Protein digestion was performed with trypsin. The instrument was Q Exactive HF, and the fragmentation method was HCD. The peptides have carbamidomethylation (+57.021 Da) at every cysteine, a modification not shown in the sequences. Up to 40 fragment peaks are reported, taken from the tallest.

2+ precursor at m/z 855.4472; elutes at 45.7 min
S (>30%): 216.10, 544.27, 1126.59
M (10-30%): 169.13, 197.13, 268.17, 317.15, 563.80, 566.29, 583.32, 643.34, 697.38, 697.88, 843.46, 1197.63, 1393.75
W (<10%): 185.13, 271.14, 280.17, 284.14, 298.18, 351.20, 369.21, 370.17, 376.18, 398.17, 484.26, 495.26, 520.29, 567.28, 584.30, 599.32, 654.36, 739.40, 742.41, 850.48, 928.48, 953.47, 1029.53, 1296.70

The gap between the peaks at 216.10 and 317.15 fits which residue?
Difference 101.05, in line with threonine (T) (residue mass 101.05).

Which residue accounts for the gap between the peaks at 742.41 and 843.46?
The distance between the peaks is 101.05, which fits the residue mass of threonine (T), 101.05.

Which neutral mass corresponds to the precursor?
1708.880 Da; that is (m/z − 1.00728) times 2.

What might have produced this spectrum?
- TNTPVAPWTVVPANDK | confident

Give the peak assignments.
internal PV-CO (169.13) | internal PV (197.13) | b2 (216.10) | internal PVA (268.17) | internal TPV-H2O (280.17) | internal PW (284.14) | internal TPV (298.18) | b3 (317.15) | internal TPVA (369.21) | y3 (376.18) | internal PAND (398.17) | internal PWTV (484.26) | b5-H2O (495.26) | y5 (544.27) | y10^2+ (563.80) | b6-H2O (566.29) | b6-NH3 (567.28) | internal PWTVV (583.32) | b6 (584.30) | y11^2+ (599.32) | y6 (643.34) | y13^2+ (697.38) | y13^2+ M+1 (697.88) | y7 (742.41) | y8 (843.46) | y9 (1029.53) | y10 (1126.59) | y11 (1197.63) | y12 (1296.70) | y13 (1393.75)